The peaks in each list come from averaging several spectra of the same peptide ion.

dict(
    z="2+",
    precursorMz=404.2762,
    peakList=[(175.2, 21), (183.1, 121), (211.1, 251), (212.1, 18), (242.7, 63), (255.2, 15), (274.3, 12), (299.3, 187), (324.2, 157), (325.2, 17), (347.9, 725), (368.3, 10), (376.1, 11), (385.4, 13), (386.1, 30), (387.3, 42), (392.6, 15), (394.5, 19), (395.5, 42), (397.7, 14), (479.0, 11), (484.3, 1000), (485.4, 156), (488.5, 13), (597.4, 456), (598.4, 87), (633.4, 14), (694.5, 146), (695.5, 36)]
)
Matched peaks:
mz,ion
175.2,y1
387.3,y3
484.3,y4
242.7,y4++
597.4,y5
299.3,y5++
694.5,y6
347.9,y6++
211.1,b2
324.2,b3
633.4,b6
183.1,a2
395.5,parent-H2O++
485.4,y4 iso1
598.4,y5 iso1
695.5,y6 iso1
Top hit: LPLPLVR
Confidence: low
Close rivals: IPLPLVR (low)

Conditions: This sample is of Schizosaccharomyces pombe origin. Precursors were fragmented using CID. The fragment scans are low resolution (about ±0.5 m/z).